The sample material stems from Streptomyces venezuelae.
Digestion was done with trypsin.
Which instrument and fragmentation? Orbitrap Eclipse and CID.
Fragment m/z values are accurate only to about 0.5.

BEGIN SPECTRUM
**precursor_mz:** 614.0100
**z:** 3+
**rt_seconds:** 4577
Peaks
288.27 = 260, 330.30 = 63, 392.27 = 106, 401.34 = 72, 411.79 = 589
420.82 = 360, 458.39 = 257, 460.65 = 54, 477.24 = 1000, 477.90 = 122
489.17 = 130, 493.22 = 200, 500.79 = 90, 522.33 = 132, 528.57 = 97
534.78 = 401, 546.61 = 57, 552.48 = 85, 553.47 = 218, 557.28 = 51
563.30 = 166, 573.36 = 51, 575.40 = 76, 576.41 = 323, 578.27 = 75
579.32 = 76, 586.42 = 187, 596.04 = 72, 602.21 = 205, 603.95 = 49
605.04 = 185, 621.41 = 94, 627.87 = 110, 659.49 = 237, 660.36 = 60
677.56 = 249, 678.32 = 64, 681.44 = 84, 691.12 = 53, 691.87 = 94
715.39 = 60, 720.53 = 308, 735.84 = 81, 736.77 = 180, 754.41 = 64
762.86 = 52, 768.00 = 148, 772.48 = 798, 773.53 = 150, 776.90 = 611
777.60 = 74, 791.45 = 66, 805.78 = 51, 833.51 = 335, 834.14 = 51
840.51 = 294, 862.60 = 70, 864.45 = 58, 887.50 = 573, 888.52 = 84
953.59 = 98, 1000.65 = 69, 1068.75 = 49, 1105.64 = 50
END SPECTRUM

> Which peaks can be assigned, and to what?
y2+	288.27
b1+	392.27
y3+	401.34
b5++	420.82
y4+	458.39
y9++	500.79
b7++	534.78
b8++	563.30
y10-H2O++	573.36
b3+	576.41
y5+	586.42
b9++	627.87
b4-H2O+	659.49
b4-H2O+ 13C	660.36
b4+	677.56
b10++	691.87
y6+	715.39
b11++	720.53
b12-H2O++	768.00
y7+	772.48
y7+ 13C	773.53
b12++	776.90
b13++	833.51
b5+	840.51
y8+	887.50
y8+ 13C	888.52
b6+	953.59
y9+	1000.65
b7+	1068.75

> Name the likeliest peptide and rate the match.
[TMTpro]-SAITYLDGEQGILR [near certain, 99%]